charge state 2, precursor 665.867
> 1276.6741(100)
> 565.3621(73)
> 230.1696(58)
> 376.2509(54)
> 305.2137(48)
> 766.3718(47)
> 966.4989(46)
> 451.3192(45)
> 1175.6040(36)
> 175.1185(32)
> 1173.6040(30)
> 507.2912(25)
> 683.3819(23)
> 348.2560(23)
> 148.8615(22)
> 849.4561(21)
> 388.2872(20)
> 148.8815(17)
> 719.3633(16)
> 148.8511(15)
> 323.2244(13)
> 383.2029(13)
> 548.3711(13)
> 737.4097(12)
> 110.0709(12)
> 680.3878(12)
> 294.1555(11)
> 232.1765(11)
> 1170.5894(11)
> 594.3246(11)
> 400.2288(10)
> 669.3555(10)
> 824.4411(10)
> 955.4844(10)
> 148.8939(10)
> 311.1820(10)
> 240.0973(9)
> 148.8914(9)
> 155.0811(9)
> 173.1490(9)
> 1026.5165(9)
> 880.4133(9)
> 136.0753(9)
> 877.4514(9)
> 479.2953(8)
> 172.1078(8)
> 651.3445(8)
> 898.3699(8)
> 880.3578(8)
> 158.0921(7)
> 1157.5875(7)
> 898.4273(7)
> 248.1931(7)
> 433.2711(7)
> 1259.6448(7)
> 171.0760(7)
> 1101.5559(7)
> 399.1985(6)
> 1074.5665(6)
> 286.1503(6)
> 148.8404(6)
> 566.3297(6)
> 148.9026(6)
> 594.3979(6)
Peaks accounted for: 451.3192 = y1 +K[+304.2071], 565.3621 = y2 +N, 680.3878 = y3 +N[+0.9840], 737.4097 = y4 +G, 824.4411 = y5 +S, 955.4844 = y6 +M, 376.2509 = b1 +[+304.2071]-A, 507.2912 = b2 +M, 594.3246 = b3 +S, 651.3445 = b4 +G, 766.3718 = b5 +N[+0.9840], 880.4133 = b6 +N, 348.2560 = a1, 479.2953 = a2, 566.3297 = a3, 305.2137 = cleaved tag
Proposed sequence: [+304.2071]-AMSGN[+0.9840]NK[+304.2071], probability 99%
Formula: C43[13C]14H97N11[15N]4O18S
Cleavages seen: 6 of 6
Species: Mus musculus
Measured neutral mass: 1329.719 Da
Stretches of unproven order: none

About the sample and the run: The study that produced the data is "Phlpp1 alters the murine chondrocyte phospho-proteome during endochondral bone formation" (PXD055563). Taxonomy: Mus musculus. Sample details: material: chondrocytes; extract: total protein (unenriched); fraction: 04. Proteolysis was carried out with trypsin. Which instrument? Orbitrap Fusion Lumos.